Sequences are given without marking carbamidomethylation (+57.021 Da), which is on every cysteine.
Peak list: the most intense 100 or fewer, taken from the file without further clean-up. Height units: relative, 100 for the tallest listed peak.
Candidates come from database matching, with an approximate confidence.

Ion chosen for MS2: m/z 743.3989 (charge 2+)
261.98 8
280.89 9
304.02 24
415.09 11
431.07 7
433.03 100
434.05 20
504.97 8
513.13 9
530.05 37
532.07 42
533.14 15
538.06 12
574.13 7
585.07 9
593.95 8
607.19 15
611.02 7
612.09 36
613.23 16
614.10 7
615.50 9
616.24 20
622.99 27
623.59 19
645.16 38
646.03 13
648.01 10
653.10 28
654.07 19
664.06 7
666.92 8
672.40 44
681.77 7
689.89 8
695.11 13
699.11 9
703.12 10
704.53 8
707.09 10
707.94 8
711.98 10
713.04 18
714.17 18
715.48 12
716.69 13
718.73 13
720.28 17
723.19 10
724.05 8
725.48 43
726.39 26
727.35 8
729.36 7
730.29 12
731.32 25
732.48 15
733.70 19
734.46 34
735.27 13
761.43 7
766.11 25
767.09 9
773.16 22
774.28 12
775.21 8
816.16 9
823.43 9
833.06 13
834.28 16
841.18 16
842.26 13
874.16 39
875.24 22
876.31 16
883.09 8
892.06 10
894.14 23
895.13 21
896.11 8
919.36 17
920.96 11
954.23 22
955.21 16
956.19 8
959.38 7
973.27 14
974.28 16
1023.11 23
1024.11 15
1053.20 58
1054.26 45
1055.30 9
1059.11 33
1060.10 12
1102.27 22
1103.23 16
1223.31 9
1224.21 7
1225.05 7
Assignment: AALQEVTQLVEER (0.99)
PTMs: none
Theoretical neutral mass: 1484.7835 Da
Precursor error: -0.2 ppm
Backbone bonds with an ion: 9 of 12
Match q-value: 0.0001
Neutral mass: 1484.783 Da
Residues whose order the peaks leave open: L3-Q4, E12-R13
Labelled peaks: 304.02 (y2), 433.03 (y3), 532.07 (y4), 645.16 (y5), 773.16 (y6), 874.16 (y7), 973.27 (y8), 1102.27 (y9), 672.40 (y11²⁺), 513.13 (b5), 612.09 (b6), 713.04 (b7), 841.18 (b8), 954.23 (b9), 1053.20 (b10), 593.95 (b6-H2O), 695.11 (b7-H2O), 734.46 (parent-H2O²⁺), 434.05 (y3 M+1), 533.14 (y4 M+1), 613.23 (b6 M+1), 646.03 (y5 M+1), 774.28 (y6 M+1), 875.24 (y7 M+1), 955.21 (b9 M+1), 1054.26 (b10 M+1), 1103.23 (y9 M+1)

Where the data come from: Protease for the digest: trypsin. These are CID spectra. MS2 resolution: low (0.5 m/z tolerance).